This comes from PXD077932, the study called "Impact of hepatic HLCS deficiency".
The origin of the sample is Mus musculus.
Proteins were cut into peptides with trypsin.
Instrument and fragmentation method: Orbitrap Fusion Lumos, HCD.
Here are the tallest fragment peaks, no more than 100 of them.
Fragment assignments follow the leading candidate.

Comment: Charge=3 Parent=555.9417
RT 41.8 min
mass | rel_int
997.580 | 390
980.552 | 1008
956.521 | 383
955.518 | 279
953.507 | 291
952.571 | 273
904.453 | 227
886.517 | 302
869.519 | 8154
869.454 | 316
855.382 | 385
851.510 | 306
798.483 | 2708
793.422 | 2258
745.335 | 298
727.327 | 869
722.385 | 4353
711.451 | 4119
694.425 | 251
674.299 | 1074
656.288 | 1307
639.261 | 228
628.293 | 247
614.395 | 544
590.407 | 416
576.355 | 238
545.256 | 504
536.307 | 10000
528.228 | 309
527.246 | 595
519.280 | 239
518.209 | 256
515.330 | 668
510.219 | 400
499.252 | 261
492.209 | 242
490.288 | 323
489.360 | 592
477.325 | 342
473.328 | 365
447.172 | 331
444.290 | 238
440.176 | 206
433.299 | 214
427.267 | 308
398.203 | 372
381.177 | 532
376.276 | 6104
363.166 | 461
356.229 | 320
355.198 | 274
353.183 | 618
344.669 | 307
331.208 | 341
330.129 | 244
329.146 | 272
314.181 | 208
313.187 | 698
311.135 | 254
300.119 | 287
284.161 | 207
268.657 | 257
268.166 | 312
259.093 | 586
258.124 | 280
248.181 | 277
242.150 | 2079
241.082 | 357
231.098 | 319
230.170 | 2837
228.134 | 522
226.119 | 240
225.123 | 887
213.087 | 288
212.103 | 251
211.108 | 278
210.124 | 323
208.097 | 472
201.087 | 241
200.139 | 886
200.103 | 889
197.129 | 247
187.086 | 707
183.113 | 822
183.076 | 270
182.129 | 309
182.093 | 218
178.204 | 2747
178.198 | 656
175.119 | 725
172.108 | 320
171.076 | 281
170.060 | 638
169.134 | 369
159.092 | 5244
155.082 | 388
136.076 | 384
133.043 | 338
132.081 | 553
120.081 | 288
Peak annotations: 376.276: y1+ +K[+229.1629], 536.307: y2+ +C[+57.0215], 268.657: y2++, 722.385: y3+ +W, 793.422: y4+ +A, 228.134: b2+ +QV, 545.256: b5+ +STE, 674.299: b6+ +E, 745.335: b7+ +A, 519.280: y2-NH3+, 353.183: y3-NH3++, 904.453: y5-NH3+, 210.124: b2-H2O+, 211.108: b2-NH3+, 398.203: b4-H2O+, 527.246: b5-H2O+, 528.228: b5-NH3+, 656.288: b6-H2O+, 727.327: b7-H2O+, 855.382: b8-H2O+, 200.139: a2+, 172.108: internal-AQ-CO, 183.076: internal-EA-H2O, 200.103: internal-AQ, 201.087: internal-EA, 213.087: internal-TE-H2O, 231.098: internal-TE, 241.082: internal-EE-H2O, 258.124: internal-AW, 259.093: internal-EE, 311.135: internal-EAQ-H2O, 329.146: internal-EAQ, 330.129: internal-EEA, 447.172: internal-STEE, 133.043: Imm-C(cam), 159.092: Imm-W, 230.170: whole tag
Top hit: QVSTEEAQAWC[+57.0215]K[+229.1629] [99%]
PTMs: carbamidomethylation on C11 and a TMT 6/10/11-plex tag on K12 | Molecular formula: C68[13C]4H113N18[15N]O24S | Mass error: +0.1 ppm | Explained intensity: 51% | Bond coverage: 8 of 11 | Observed mass: 1664.803 Da | Stretches of unproven order: Q1-V2, S3-E5